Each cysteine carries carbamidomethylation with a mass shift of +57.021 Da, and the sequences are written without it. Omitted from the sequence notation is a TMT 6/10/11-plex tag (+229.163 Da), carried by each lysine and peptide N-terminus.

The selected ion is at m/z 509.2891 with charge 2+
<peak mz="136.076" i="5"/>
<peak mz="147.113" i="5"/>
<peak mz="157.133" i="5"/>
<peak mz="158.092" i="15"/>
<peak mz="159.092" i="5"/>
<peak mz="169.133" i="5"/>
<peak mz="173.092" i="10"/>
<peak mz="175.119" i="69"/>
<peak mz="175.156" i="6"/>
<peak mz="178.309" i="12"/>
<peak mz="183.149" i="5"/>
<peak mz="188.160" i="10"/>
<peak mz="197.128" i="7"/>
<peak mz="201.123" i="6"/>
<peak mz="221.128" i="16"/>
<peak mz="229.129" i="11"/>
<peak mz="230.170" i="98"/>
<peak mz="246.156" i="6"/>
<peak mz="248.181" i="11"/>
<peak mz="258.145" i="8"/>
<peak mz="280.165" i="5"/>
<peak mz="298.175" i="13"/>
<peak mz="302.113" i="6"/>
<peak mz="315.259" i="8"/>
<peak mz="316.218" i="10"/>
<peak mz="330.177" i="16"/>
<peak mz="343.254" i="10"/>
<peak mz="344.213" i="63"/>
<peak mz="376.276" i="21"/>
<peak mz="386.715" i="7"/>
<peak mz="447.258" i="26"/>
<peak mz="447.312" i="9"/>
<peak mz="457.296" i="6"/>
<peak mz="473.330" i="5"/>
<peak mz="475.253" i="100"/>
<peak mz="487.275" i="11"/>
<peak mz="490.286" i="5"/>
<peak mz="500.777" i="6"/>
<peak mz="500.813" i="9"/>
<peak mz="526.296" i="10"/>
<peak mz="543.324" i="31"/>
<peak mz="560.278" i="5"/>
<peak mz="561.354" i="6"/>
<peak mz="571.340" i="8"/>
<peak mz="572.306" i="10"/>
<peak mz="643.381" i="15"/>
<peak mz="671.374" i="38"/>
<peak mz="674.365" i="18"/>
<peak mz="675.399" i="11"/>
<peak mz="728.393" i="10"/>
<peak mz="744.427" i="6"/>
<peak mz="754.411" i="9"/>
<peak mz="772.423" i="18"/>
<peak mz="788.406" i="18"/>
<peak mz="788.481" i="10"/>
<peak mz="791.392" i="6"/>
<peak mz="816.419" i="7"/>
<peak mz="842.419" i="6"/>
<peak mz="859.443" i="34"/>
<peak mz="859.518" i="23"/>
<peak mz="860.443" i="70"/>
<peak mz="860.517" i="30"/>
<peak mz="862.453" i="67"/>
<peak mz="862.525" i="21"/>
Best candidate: NMPVTAR - near certain, 99%
PTMs: only the fixed ones; Chemical formula: C40[13C]4H77N12[15N]O12S; Calculated mass: 1016.5640 Da; Error: -0.3 ppm; Bonds covered: 6 of 6; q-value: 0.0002; Neutral mass: 1016.564 Da; Peptide ends: one end was not made by the enzyme
Peaks accounted for:
* 175.12 = y(1)
* 246.16 = y(2)
* 543.32 = y(5)
* 674.37 = y(6)
* 344.21 = b(1)
* 475.25 = b(2)
* 572.31 = b(3)
* 671.37 = b(4)
* 772.42 = b(5)
* 158.09 = y(1)-NH3
* 229.13 = y(2)-NH3
* 330.18 = y(3)-NH3
* 526.30 = y(5)-NH3
* 754.41 = b(5)-H2O
* 316.22 = a(1)
* 447.26 = a(2)
* 643.38 = a(4)
* 744.43 = a(5)
* 500.78 = prec-NH3++
* 169.13 = internal PV-CO
* 173.09 = internal TA
* 197.13 = internal PV
* 201.12 = internal VT
* 280.17 = internal PVT-H2O
* 298.18 = internal PVT
* 230.17 = cleaved tag

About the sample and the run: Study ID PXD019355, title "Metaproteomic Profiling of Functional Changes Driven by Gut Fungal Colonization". The material is from Mus musculus. Jejunal tissue lysed by bead-beating, trypsin digested, TMT 6-plex labelled, C18 nanoLC 120 min gradient, Orbitrap Fusion Lumos with MS2 and MS3 (SPS) acquisition. Experimental condition: material: jejunal tissue. Digestion of the proteins employed trypsin. Acquisition: HCD on Orbitrap Fusion Lumos.